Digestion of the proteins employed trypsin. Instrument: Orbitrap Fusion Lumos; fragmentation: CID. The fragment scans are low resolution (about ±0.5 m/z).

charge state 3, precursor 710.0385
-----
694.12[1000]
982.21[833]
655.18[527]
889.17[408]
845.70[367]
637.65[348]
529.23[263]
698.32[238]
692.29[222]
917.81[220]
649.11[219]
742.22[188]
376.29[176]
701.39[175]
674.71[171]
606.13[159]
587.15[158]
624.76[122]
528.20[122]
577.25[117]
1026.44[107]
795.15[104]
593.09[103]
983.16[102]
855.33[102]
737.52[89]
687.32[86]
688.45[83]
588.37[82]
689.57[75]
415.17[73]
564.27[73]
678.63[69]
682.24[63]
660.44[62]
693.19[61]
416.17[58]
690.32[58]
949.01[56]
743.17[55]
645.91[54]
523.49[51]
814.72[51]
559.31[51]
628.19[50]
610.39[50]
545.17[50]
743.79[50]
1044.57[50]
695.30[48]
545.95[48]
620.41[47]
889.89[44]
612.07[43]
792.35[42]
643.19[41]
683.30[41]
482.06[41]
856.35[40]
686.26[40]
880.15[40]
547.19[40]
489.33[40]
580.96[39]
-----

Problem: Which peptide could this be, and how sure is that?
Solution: (+229.16)-TDLEK(+229.16)DIISDTSGEF - 0.99

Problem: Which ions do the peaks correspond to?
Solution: b3+ (559.31), b7++ (637.65), y6+ (655.18), b8++ (694.12), b9++ (737.52), y7+ (742.22), y7+ M+1 (743.17), b10++ (795.15), b11++ (845.70), y8+ (855.33), y8+ M+1 (856.35), b12++ (889.17), b13++ (917.81), b14++ (982.21)